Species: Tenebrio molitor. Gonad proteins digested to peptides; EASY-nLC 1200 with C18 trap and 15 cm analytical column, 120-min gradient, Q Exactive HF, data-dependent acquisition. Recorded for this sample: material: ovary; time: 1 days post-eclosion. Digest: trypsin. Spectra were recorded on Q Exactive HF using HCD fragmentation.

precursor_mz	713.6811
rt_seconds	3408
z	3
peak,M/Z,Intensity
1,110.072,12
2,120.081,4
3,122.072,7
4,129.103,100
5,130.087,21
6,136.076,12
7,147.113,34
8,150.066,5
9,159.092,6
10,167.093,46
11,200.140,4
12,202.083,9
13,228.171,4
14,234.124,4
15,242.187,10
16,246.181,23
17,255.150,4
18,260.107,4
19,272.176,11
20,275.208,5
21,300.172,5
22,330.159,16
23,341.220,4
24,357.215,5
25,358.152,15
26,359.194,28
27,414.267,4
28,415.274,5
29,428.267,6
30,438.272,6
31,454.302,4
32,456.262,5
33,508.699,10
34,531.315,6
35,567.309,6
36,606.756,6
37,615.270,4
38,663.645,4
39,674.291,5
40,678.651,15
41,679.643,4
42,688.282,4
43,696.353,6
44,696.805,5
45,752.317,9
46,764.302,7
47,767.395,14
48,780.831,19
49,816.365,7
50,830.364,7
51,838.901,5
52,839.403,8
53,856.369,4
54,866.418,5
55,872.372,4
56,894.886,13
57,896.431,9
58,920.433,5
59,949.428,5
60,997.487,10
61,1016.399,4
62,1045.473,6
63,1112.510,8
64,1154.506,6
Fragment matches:
* 147.113 = y1 +K
* 275.208 = y2 +K
* 438.272 = y3 +Y
* 567.309 = y4 +E
* 696.353 = y5 +E
* 767.395 = y6 +A
* 896.431 = y7 +E
* 997.487 = y8 +T
* 1112.510 = y9 +D
* 949.428 = y15 2+
* 242.187 = b2 +IK
* 428.267 = b3 +W
* 129.103 = y1-H2O
* 130.087 = y1-NH3
* 136.076 = immonium Y
* 159.092 = immonium W
Putative peptide: IKWLEDNQDTEAEEYKK
Chance of being right: 0.99
Mods: none; Formula: C94H143N23O34; Calculated monoisotopic mass: 2138.0168 Da; Precursor error: +2.2 ppm; Matched intensity: 39%; Bonds covered: 11 of 16; Organism: Tenebrio molitor